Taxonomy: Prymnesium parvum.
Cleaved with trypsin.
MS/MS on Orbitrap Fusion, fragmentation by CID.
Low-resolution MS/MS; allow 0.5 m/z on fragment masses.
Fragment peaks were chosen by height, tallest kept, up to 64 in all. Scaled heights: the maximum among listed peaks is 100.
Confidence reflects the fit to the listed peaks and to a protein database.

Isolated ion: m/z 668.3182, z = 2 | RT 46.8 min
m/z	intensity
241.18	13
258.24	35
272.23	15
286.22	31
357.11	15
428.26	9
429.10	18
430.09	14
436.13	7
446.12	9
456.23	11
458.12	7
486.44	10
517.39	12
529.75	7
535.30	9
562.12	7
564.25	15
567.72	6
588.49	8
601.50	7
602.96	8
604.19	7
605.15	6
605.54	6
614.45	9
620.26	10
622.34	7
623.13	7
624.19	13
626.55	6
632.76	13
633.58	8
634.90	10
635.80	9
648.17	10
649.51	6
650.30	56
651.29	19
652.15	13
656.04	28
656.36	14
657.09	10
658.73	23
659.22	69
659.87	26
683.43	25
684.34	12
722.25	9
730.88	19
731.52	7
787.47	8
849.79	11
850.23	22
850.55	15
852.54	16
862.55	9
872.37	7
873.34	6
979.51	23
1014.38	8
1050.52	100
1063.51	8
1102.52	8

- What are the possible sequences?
  WVAEQSAQMASK
Confidence in the match: 99%

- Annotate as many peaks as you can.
  258.24 is a2, 286.22 is b2, 357.11 is b3, 436.13 is y4, 458.12 is a4, 486.44 is b4, 564.25 is y5, 614.45 is b5, 659.22 is precursor-H2O(2+), 683.43 is b6-H2O, 722.25 is y7, 850.23 is y8, 872.37 is a8, 979.51 is y9, 1014.38 is b9-NH3, 1050.52 is y10, 1102.52 is b10

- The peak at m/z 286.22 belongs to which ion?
  The ion observed at m/z 286.22 is b2. It represents the first 2 residues (WV), charge 1+.